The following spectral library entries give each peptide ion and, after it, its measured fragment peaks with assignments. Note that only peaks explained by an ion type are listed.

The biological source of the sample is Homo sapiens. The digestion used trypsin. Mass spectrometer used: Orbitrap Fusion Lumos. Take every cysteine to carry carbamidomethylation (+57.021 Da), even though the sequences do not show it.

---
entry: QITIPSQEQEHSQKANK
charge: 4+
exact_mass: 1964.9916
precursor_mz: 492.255
ions:
- [101.071, 0.204, "a1+"]
- [110.072, 0.082, "immonium H"]
- [129.102, 0.247, "y1-H2O+"]
- [147.113, 0.108, "y1+"]
- [185.092, 0.108, "internal PS"]
- [187.144, 0.537, "internal IT-CO"]
- [197.128, 0.402, "internal IT-H2O"]
- [214.155, 0.300, "a2+"]
- [215.138, 0.118, "internal IT"]
- [216.098, 0.460, "internal SQ"]
- [242.150, 0.159, "b2+"]
- [261.155, 0.163, "y2+"]
- [325.187, 0.374, "b3-H2O+"]
- [326.169, 0.221, "b3-NH3+"]
- [332.193, 0.143, "y3+"]
- [343.197, 0.152, "b3+"]
- [406.723, 0.096, "y7++"]
- [438.271, 0.658, "b4-H2O+"]
- [456.282, 0.251, "b4+"]
- [504.246, 1.000, "y13+++"]
- [526.761, 0.176, "y9-NH3++"]
- [535.271, 0.102, "y9++"]
- [590.788, 0.274, "y10-H2O++"]
- [599.793, 0.386, "y10++"]
- [654.819, 0.108, "y11-H2O++"]
- [663.823, 0.235, "y11++"]
- [675.381, 0.177, "y6+"]
- [681.315, 0.139, "b12-NH3++"]
- [698.336, 0.102, "y12-H2O++"]
- [698.830, 0.163, "y12-NH3++"]
- [707.338, 0.548, "y12++"]
- [746.859, 0.117, "y13-H2O++"]
- [747.357, 0.176, "y13-NH3++"]
- [755.865, 0.499, "y13++"]
- [768.425, 0.325, "b7+"]
- [812.433, 0.130, "y7+"]
Reliability: near certain

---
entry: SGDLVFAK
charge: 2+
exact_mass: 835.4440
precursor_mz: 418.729
ions:
- [117.066, 0.718, "a2+"]
- [120.081, 0.144, "immonium F"]
- [127.050, 0.040, "b2-H2O+"]
- [129.102, 0.333, "y1-H2O+"]
- [130.086, 0.169, "y1-NH3+"]
- [145.061, 1.000, "b2+"]
- [147.113, 0.473, "y1+"]
- [173.056, 0.029, "internal GD"]
- [185.164, 0.071, "internal LV-CO"]
- [191.117, 0.040, "internal FA-CO"]
- [200.139, 0.103, "y2-H2O+"]
- [201.123, 0.196, "y2-NH3+"]
- [213.159, 0.120, "internal LV"]
- [218.150, 0.607, "y2+"]
- [219.112, 0.037, "internal FA"]
- [219.150, 0.102, "internal VF-CO"]
- [229.118, 0.253, "internal DL"]
- [242.077, 0.074, "b3-H2O+"]
- [247.144, 0.112, "internal VF"]
- [260.087, 0.777, "b3+"]
- [286.140, 0.152, "internal GDL"]
- [318.183, 0.026, "internal VFA"]
- [328.186, 0.232, "internal DLV"]
- [360.226, 0.085, "internal LVF"]
- [365.218, 0.927, "y3+"]
- [373.172, 0.096, "b4+"]
- [385.208, 0.056, "internal GDLV"]
- [464.286, 0.505, "y4+"]
- [475.257, 0.048, "internal DLVF"]
- [577.370, 0.361, "y5+"]
- [692.396, 0.367, "y6+"]
- [749.419, 0.336, "y7+"]
Reliability: near certain

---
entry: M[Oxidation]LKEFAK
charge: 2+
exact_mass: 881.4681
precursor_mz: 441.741
ions:
- [101.107, 0.040, "immonium K"]
- [120.080, 0.068, "immonium F"]
- [129.102, 1.000, "y1-H2O+"]
- [130.086, 0.565, "y1-NH3+"]
- [147.113, 0.832, "y1+"]
- [197.128, 0.090, "b2-CH4SO+"]
- [200.139, 0.059, "y2-H2O+"]
- [218.149, 0.244, "y2+"]
- [233.131, 0.610, "a2+"]
- [261.127, 0.123, "b2+"]
- [311.680, 0.037, "y5++"]
- [325.223, 0.034, "b3-CH4SO+"]
- [348.156, 0.033, "internal EFA"]
- [365.219, 0.194, "y3+"]
- [368.226, 0.043, "y6++"]
- [389.222, 0.058, "b3+"]
- [405.214, 0.040, "internal KEF"]
- [409.741, 0.834, "prec-CH4SO++"]
- [454.265, 0.063, "b4-CH4SO+"]
- [476.250, 0.248, "y4-H2O+"]
- [494.260, 0.431, "y4+"]
- [518.261, 0.101, "b4+"]
- [601.332, 0.032, "b5-CH4SO+"]
- [604.349, 0.049, "y5-H2O+"]
- [622.354, 0.570, "y5+"]
- [637.335, 0.056, "a5+"]
- [665.332, 0.154, "b5+"]
- [672.371, 0.107, "b6-CH4SO+"]
- [708.370, 0.056, "a6+"]
- [735.439, 0.157, "y6+"]
- [736.370, 0.079, "b6+"]
Reliability: near certain